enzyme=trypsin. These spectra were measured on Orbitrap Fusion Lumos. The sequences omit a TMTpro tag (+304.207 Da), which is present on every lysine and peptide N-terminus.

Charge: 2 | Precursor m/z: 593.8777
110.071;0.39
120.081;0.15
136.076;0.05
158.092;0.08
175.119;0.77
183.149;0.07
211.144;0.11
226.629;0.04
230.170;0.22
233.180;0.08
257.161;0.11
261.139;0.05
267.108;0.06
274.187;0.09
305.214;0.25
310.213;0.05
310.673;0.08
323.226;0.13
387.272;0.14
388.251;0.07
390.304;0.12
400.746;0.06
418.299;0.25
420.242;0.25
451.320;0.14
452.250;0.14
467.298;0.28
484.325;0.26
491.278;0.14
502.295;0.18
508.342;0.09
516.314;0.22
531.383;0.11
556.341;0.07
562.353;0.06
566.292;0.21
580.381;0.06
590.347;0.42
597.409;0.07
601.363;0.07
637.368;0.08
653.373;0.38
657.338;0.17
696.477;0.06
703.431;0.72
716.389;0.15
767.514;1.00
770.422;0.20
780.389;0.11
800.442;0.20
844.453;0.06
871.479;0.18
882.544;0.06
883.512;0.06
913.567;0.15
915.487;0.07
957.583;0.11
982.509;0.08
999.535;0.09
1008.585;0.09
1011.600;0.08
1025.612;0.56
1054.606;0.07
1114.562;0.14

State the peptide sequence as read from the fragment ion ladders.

Neutral mass 1185.741 Da (precursor m/z 593.8777, 2+).

y series | from C-terminus | start H2O + H+ (19.018):
y1 175.119: +156.101 = R
y2 274.187: +99.068 = V
y3 387.272: +113.085 = L/I
y4 484.325: +97.053 = P
y5 597.409: +113.084 = L/I
y6 696.477: +99.068 = V
y7 767.514: +71.037 = A
MH+ minus the last y ion: 419.23 = D with the terminal +304.21

b series, reading in from the N-terminus, initial value a proton (1.007):
b1 420.242: +419.235 = D with the terminal +304.21
b2 491.278: +71.036 = A
b3 590.347: +99.069 = V
b4 703.431: +113.084 = L/I
b6 913.567: +210.136 = a gap consistent with L/I + P
Last b -> MH+ - H2O (whole peptide): 255.17 = a gap consistent with R + V

The peptide DAVLPLVR is the match, with a theoretical mass of 1185.741 Da. These steps cannot tell L from I.

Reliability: firm, 99%
Fragment matches:
m/z 158.092: y1-NH3
m/z 175.119: y1
m/z 183.149: int. LP-CO
m/z 211.144: int. LP
m/z 257.161: y2-NH3
m/z 274.187: y2
m/z 305.214: tag ion
m/z 310.213: int. VLP
m/z 387.272: y3
m/z 420.242: b1
m/z 467.298: y4-NH3
m/z 484.325: y4
m/z 491.278: b2
m/z 562.353: a3
m/z 580.381: y5-NH3
m/z 590.347: b3
m/z 597.409: y5
m/z 696.477: y6
m/z 703.431: b4
m/z 767.514: y7
m/z 913.567: b6